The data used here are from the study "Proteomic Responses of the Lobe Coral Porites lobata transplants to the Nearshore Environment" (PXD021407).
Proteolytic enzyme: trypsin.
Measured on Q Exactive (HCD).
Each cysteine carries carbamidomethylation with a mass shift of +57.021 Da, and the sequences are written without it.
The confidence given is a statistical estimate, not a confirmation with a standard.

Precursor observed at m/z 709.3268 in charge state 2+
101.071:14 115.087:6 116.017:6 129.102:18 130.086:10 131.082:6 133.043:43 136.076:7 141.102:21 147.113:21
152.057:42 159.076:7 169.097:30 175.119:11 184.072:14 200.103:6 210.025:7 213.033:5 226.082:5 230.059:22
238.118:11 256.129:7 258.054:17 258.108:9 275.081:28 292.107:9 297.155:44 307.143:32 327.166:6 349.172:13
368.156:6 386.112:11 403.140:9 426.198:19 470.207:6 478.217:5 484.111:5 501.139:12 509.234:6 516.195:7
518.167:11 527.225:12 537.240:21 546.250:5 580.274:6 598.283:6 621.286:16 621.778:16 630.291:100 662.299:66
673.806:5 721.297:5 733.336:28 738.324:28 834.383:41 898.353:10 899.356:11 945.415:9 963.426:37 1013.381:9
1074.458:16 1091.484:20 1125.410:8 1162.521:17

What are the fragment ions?
y12++ (630.291), y6 (662.299), internal PAQ (297.155), y8 (834.383), y9 (963.426), internal PA (169.097), y7 (733.336), internal PA-CO (141.102), y10-H2O++ (537.240), y1 (147.113), y10 (1091.484), internal PAQE (426.198), y1-H2O (129.102), y11 (1162.521), y12-NH3++ (621.778), y10-NH3 (1074.458), y12-H2O++ (621.286), Q immonium (101.071), y3 (349.172), b3-H2O (238.118), y1-NH3 (130.086), internal QE (258.108), y9-H2O (945.415), b2 (159.076), internal PSESD (516.195), b3 (256.129), a2 (131.082), internal PAQETA (598.283), internal AQ (200.103), b4 (327.166), y13++ (673.806), y10++ (546.250), y4 (478.217)

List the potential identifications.
ASPAQETAPSESDK [99%]

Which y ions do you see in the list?
y1, y3, y4, y6, y7, y8, y9, y10, y11, y12 and y13.